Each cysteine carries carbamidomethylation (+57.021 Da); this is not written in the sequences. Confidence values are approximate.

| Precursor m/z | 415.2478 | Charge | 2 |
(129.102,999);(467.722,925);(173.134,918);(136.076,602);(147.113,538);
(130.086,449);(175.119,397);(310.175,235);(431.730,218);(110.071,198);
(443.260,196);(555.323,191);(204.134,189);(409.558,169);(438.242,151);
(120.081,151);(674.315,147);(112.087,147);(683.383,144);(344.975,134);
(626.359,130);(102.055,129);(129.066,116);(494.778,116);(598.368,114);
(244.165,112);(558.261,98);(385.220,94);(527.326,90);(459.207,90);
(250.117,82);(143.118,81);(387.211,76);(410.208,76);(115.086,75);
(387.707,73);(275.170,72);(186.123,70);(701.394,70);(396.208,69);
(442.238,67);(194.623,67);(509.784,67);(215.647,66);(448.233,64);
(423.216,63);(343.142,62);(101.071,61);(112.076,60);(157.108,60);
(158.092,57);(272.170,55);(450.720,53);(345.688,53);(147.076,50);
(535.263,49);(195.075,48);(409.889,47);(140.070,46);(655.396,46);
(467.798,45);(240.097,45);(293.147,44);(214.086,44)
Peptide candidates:
* RIDGLAGK, very high, 98%
Mods: none
Error: -0.8 ppm
Intensity explained: 32%
Organism: Mus musculus
Precursor neutral mass: 828.481 Da
Residues whose order the peaks leave open: R1-D3
Assignments: 129.102 [y1-H2O] | 147.113 [y1] | 130.086 [y1-NH3] | 555.323 [b5] | 204.134 [y2] | 112.087 [R-NH3 immonium] | 683.383 [b7] | 626.359 [b6] | 598.368 [a6] | 385.220 [b3] | 527.326 [a5] | 275.170 [y3] | 186.123 [y2-H2O] | 442.238 [b4]

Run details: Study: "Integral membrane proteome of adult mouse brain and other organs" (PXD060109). Sample organism: Mus musculus. Sample conditions: genotype: wild type; material: spleen; extract: integral membrane fraction (carbonate-extracted); time: adult. The enzyme used for digestion was trypsin.